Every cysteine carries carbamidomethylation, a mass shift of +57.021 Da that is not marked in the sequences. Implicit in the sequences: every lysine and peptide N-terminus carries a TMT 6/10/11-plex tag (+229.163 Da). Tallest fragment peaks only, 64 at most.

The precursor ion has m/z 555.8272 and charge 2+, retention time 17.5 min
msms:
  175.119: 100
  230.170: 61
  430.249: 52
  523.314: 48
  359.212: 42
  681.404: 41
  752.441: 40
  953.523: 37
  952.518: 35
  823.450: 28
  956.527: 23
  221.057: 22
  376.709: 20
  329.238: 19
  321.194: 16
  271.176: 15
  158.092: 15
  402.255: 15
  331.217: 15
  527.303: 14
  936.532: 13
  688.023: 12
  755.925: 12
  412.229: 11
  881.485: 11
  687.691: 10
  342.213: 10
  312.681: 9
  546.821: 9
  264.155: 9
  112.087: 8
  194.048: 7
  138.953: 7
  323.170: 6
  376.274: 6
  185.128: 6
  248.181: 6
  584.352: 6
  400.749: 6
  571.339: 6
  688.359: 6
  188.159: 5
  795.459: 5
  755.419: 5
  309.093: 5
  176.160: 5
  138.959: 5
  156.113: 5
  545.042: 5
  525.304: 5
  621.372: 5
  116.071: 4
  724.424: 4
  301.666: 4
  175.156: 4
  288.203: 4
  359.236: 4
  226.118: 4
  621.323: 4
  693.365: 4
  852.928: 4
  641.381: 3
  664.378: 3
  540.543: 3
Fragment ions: imm. R-NH3 (112.087), y1-NH3 (158.092), y1 (175.119), int AL (185.128), int PQ (226.118), cleaved tag (230.170), y2-NH3 (271.176), y2 (288.203), int PPQ (323.170), a1 (331.217), y3-NH3 (342.213), b1 (359.212), y3 (359.236), a2 (402.255), b2 (430.249), b3 (527.303), precursor-H2O²⁺ (546.821), y5 (584.352), y6-NH3 (664.378), y6 (681.404), y7 (752.441), a6 (795.459), b6 (823.450), b7 (936.532)
ID: EAPPQALR
Confidence in the match: 99%
Precursor error: +0.2 ppm
Neutral mass: 1109.640 Da
Specificity: one end was not made by the enzyme
Residues whose order the peaks leave open: P4-Q5

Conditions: Taxon: Oceanidesulfovibrio marinus. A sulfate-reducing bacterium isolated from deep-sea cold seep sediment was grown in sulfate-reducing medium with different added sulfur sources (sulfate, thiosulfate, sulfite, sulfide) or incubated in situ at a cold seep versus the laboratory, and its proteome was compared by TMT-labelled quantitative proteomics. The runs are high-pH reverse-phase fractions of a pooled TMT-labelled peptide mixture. Conditions of this sample: run type: fraction series; strain: CS1; material: cells. Digestion of the proteins employed trypsin. Fragmentation by HCD; spectra measured on Q Exactive Plus.